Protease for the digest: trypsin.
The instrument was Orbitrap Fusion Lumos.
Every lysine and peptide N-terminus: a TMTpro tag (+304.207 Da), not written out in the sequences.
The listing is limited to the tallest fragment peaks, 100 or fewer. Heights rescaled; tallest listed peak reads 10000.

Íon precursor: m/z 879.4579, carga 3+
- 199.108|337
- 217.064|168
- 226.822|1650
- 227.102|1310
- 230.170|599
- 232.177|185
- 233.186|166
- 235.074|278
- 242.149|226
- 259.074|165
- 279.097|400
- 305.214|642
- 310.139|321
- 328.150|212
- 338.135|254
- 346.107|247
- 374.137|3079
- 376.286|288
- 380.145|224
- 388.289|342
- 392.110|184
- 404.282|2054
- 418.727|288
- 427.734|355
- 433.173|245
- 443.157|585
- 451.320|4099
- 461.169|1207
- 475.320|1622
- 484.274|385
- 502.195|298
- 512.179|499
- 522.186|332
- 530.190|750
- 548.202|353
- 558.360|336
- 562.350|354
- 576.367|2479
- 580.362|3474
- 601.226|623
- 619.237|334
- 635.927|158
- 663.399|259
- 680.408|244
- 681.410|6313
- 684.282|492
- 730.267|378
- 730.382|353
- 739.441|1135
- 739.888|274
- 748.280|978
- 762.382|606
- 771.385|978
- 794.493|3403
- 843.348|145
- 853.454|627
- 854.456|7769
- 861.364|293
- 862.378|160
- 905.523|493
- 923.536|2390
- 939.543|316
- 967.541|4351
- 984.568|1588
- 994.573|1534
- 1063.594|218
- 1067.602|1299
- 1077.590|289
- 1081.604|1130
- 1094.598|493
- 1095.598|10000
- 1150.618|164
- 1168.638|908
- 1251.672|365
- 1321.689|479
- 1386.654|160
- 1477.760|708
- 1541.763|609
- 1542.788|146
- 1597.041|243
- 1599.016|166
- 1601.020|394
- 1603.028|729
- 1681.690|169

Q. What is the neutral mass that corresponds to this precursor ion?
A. 2635.352 Da; that is (m/z − 1.00728) times 3.

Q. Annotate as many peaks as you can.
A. 199.108 -> int(PE-CO), 217.064 -> int(M(+15.99)S-H2O), 227.102 -> int(PE), 235.074 -> int(M(+15.99)S), 242.149 -> int(LQ), 279.097 -> int(YD), 305.214 -> whole tag, 374.137 -> int(PEM(+15.99)), 376.286 -> a1, 380.145 -> int(TYD), 404.282 -> b1, 451.320 -> y1, 461.169 -> int(PEM(+15.99)S), 475.320 -> b2, 502.195 -> int(QPEM(+15.99)), 548.202 -> int(PEM(+15.99)SS), 558.360 -> b3-H2O, 562.350 -> y2-H2O, 576.367 -> b3, 580.362 -> y2, 619.237 -> int(PEM(+15.99)SSA), 663.399 -> y3-H2O, 681.410 -> y3, 762.382 -> y11-H2O++, 771.385 -> y11++, 794.493 -> y4, 854.456 -> b5, 905.523 -> y5-H2O, 923.536 -> y5, 939.543 -> a6, 967.541 -> b6, 994.573 -> y6, 1063.594 -> y7-H2O, 1067.602 -> a7, 1077.590 -> b7-H2O, 1081.604 -> y7, 1095.598 -> b7, 1150.618 -> y8-H2O, 1168.638 -> y8, 1251.672 -> y9-CH4SO, 1321.689 -> b9, 1477.760 -> y11-CH4SO, 1541.763 -> y11

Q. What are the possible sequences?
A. VATYDLQPEM(+15.99)SSAELTEK [0.99]

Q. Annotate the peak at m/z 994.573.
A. The peak at m/z 994.573 comes from y6, that is, the last 6 residues (AELTEK), charge 1+.

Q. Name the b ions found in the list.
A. b1, b2, b3, b5, b6, b7 and b9.

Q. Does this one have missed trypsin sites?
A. None.

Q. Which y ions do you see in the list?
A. y1, y2, y3, y4, y5, y6, y7, y8 and y11.